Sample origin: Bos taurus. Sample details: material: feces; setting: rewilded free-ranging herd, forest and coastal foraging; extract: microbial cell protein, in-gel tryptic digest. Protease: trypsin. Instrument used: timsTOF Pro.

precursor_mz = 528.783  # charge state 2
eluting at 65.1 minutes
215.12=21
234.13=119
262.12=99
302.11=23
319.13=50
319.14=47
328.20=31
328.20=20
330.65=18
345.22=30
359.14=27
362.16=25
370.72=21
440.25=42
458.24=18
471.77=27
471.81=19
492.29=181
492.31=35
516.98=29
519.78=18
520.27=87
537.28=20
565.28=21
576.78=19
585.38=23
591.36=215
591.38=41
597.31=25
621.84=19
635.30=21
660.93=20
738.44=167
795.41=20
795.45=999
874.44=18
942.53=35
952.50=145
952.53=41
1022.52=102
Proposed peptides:
  NFGFVFLGR, probability 0.99
Mods: none
Calculated monoisotopic mass: 1055.5553 Da
Bonds covered: 6 of 8
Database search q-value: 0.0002
Protein match: Phospholipid-transporting ATPase (ATP8B1, E1BPC3)
Protein's organism: Bos taurus
Neutral mass: 1055.551 Da
Peak labels:
215.12=21 "y2-NH3"
234.13=119 "a2"
262.12=99 "b2"
302.11=23 "b3-NH3"
319.13=50 "?"
319.14=47 "b3"
328.20=31 "y3-NH3"
328.20=20 "?"
330.65=18 "?"
345.22=30 "y3"
359.14=27 "?"
362.16=25 "?"
370.72=21 "?"
440.25=42 "?"
458.24=18 "?"
471.77=27 "y8++"
471.81=19 "?"
492.29=181 "y4"
492.31=35 "?"
516.98=29 "?"
519.78=18 "prec-H2O++"
520.27=87 "prec-NH3++"
537.28=20 "a5"
565.28=21 "b5"
576.78=19 "?"
585.38=23 "?"
591.36=215 "y5"
591.38=41 "?"
597.31=25 "?"
621.84=19 "?"
635.30=21 "?"
660.93=20 "?"
738.44=167 "y6"
795.41=20 "?"
795.45=999 "y7"
874.44=18 "?"
942.53=35 "y8"
952.50=145 "?"
952.53=41 "?"
1022.52=102 "?"